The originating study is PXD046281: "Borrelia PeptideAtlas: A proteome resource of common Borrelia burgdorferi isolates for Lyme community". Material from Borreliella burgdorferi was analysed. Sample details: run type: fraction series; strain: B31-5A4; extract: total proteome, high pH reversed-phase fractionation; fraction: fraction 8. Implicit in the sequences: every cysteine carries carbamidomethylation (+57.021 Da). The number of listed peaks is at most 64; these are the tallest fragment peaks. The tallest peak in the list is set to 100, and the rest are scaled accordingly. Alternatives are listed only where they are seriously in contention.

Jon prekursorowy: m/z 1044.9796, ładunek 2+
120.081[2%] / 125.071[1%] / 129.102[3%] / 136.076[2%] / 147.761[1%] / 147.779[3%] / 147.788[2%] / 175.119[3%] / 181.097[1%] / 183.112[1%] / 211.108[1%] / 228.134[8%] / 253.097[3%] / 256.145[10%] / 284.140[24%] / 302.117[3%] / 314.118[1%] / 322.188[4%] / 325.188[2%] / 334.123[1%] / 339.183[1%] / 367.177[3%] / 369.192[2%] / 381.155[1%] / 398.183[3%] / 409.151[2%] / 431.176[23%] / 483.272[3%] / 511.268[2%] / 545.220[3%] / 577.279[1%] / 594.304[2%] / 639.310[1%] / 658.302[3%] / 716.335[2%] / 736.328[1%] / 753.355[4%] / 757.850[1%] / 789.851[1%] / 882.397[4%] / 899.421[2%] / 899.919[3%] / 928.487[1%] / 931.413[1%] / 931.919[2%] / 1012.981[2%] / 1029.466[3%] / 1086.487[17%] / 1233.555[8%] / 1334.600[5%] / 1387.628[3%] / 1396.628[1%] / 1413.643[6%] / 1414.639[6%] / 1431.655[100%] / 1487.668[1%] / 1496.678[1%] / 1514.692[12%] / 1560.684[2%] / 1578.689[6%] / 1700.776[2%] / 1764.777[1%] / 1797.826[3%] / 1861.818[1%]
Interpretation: INPWM[Oxidation]PTFGFENTSEFR, 99%
Modifications: oxidation on M5
Calculated monoisotopic mass: 2087.9411 Da
Share of listed intensity explained: 88%
Stretches of unproven order: I1-N2, T13-E15
What each peak is: 1431.655 is y12, 284.140 is int. PW, 431.176 is int. PWM[Oxidation], 1086.487 is y9, 1514.692 is y13-CH4SO, 256.145 is int. PW-CO, 228.134 is b2, 1233.555 is y10, 1414.639 is y12-NH3, 1413.643 is y12-H2O, 1578.689 is y13, 1334.600 is y11, 322.188 is y2, 753.355 is y6, 882.397 is y7, 483.272 is a4, 899.919 is y15-CH4SO++ 13C, 398.183 is int. NPW, 1029.466 is y8, 658.302 is b5, 1797.826 is y15-CH4SO, 545.220 is int. NPWM[Oxidation], 175.119 is y1, 931.919 is y15++ 13C, 511.268 is b4, 1700.776 is y14-CH4SO, 325.188 is b3, 716.335 is y12++, 1012.981 is parent-CH4SO++, 899.421 is y15-CH4SO++, 120.081 is F immonium, 594.304 is b5-CH4SO, 1560.684 is y13-H2O, 931.413 is y15++, 1764.777 is y14, 334.123 is int. WM[Oxidation], 639.310 is y5, 757.850 is y13-CH4SO++, 211.108 is b2-NH3, 1861.818 is y15, 736.328 is y6-NH3, 789.851 is y13++